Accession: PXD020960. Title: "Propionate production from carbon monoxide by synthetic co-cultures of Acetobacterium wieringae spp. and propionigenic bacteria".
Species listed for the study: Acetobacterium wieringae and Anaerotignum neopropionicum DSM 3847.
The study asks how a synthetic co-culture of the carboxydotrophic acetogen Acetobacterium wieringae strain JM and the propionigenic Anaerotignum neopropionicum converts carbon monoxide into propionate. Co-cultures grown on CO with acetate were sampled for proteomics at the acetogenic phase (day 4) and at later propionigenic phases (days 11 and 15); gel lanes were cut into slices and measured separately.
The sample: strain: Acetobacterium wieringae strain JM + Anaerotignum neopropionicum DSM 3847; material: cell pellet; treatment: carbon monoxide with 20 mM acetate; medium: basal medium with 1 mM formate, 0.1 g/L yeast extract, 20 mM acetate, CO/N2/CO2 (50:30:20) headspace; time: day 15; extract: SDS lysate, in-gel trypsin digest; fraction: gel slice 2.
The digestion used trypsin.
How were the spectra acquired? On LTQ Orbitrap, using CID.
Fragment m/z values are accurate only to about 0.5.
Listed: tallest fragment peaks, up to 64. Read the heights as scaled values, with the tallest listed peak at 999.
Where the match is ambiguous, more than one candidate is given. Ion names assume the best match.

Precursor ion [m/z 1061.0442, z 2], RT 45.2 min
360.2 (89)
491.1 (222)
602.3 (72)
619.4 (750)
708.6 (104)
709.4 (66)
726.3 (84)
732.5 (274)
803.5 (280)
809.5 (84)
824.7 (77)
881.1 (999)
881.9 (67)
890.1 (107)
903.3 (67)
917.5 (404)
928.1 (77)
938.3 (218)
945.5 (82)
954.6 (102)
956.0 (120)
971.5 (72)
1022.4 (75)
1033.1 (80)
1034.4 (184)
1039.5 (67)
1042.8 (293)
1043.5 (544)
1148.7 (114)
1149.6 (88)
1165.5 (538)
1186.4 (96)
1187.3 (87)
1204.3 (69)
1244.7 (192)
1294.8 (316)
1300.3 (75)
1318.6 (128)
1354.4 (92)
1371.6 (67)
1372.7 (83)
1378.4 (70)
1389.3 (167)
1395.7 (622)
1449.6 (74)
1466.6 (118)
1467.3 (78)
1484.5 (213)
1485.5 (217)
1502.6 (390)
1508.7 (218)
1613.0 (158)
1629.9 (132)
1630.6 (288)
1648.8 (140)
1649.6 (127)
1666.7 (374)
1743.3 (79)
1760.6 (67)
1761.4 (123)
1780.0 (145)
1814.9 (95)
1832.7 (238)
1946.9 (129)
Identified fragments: 360.2 = y(3); 491.1 = y(4); 602.3 = y(5)-17; 619.4 = y(5); 726.3 = b(7); 732.5 = y(6); 803.5 = y(7); 809.5 = b(8)-18; 917.5 = y(8); 938.3 = b(9)-18; 945.5 = y(17)-18^2+; 954.6 = y(17)^2+; 1039.5 = b(10)-18; 1165.5 = y(10); 1186.4 = b(11)-18; 1187.3 = b(11)-18 isotope; 1294.8 = y(11); 1318.6 = b(12); 1371.6 = b(13)-18; 1372.7 = b(13)-17; 1378.4 = y(12)-17; 1395.7 = y(12); 1484.5 = b(14)-18; 1502.6 = b(14); 1508.7 = y(13); 1630.6 = b(15); 1648.8 = y(15)-18; 1649.6 = y(15)-18 isotope; 1666.7 = y(15); 1780.0 = y(16); 1814.9 = b(17)-18; 1832.7 = b(17); 1946.9 = b(18)
Possible sequences:
1. VNQIGTLTETFNAIQMANR (prob. 99%)
Formula: C90H149N27O30S
Theoretical neutral mass: 2120.0684 Da
Error: +2.5 ppm
Bond coverage: 15 of 18
From protein: Enolase (eno, A0A136WDC6)
Position in protein: 348-366
Observed mass: 2120.074 Da